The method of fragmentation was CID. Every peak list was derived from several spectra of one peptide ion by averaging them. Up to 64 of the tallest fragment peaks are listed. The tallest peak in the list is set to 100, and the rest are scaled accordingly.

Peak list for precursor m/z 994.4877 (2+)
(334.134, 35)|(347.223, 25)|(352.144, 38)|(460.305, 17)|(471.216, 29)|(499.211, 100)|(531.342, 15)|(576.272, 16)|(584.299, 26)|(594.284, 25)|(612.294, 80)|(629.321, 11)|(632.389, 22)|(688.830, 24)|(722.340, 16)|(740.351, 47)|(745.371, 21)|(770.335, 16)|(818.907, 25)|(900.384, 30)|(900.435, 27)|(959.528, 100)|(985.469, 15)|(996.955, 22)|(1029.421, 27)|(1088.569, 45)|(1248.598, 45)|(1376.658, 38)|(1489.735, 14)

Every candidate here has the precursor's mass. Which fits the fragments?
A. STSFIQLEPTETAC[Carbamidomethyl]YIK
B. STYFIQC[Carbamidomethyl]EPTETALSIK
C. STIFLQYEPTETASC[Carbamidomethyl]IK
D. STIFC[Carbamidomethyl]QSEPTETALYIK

Chosen: B (STYFIQC[Carbamidomethyl]EPTETALSIK). Count of matched b and y ions: 2 for A, 19 for B, 1 for C and 1 for D.

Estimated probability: 99%
Peak assignments:
334.134 b3-H2O
347.223 y3
352.144 b3
460.305 y4
471.216 a4
499.211 b4
531.342 y5
584.299 a5
594.284 b5-H2O
612.294 b5
632.389 y6
688.830 y12^2
722.340 b6-H2O
740.351 b6
745.371 y13^2
818.907 y14^2
900.384 b7
900.435 y15^2
959.528 y9
985.469 prec-H2O^2
1029.421 b8
1088.569 y10
1248.598 y11
1376.658 y12
1489.735 y13